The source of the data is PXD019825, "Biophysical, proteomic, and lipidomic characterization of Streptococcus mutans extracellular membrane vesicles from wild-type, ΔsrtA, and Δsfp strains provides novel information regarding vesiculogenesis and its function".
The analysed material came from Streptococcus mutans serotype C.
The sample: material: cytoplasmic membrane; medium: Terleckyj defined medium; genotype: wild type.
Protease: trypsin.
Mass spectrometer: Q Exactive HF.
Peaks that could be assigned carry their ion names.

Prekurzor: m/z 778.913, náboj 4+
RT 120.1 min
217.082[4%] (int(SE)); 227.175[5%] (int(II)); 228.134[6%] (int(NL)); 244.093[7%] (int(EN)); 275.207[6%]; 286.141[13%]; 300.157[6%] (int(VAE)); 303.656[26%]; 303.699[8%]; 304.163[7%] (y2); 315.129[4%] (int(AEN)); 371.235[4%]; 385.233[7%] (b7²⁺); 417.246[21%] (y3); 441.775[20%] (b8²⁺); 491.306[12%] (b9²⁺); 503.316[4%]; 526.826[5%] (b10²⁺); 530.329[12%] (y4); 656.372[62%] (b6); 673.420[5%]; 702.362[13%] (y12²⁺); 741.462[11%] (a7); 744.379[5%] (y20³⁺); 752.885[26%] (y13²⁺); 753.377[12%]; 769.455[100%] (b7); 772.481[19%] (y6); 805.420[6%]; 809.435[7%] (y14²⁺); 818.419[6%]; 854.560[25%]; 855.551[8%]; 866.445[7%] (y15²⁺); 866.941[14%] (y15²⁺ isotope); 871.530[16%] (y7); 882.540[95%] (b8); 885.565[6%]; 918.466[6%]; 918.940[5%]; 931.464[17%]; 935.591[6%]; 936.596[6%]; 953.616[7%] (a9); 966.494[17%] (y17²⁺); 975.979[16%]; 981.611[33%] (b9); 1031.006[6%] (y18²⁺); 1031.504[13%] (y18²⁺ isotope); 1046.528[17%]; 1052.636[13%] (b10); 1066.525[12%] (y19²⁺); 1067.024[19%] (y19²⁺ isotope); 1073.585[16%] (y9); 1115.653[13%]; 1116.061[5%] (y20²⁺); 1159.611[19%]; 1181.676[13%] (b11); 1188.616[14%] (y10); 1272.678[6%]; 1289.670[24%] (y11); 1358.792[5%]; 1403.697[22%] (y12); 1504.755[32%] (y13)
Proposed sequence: RLGLSEIIVAEAENLTNTDSDVNKIIER (prob. 90%)
Modifications: none
Molecular formula: C132H226N38O48
Backbone bonds with an ion: 18 of 27
Order not shown by the fragments: R1-E6, A12-E13, S20-D21, N23-K24, E27-R28